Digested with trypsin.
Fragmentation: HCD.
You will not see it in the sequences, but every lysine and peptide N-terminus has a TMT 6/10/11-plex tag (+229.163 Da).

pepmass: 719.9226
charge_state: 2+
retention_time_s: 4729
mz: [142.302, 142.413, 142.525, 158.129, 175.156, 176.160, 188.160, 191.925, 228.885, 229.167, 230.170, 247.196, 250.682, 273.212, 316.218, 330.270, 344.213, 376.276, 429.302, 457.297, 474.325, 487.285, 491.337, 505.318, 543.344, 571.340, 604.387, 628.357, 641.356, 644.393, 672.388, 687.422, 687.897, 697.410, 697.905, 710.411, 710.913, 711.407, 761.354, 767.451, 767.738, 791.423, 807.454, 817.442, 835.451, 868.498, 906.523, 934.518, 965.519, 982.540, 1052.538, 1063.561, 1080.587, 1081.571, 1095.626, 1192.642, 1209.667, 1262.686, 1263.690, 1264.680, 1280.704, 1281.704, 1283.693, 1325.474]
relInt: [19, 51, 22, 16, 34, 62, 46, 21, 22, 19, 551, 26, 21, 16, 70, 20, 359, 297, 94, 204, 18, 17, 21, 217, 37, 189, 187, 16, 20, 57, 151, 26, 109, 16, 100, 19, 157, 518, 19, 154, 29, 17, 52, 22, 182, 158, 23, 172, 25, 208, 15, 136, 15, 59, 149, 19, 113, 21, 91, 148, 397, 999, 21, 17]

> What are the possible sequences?
NLNTYVEK - 99%

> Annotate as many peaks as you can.
230.170	tag ion
316.218	a1
344.213	b1
376.276	y1
429.302	a2
457.297	b2
505.318	y2
543.344	a3
571.340	b3
604.387	y3
644.393	a4
672.388	b4
710.913	precursor-18^2
711.407	precursor-17^2
767.451	y4
807.454	a5
817.442	b5-18
835.451	b5
868.498	y5
906.523	a6
934.518	b6
965.519	y6-17
982.540	y6
1063.561	b7
1095.626	y7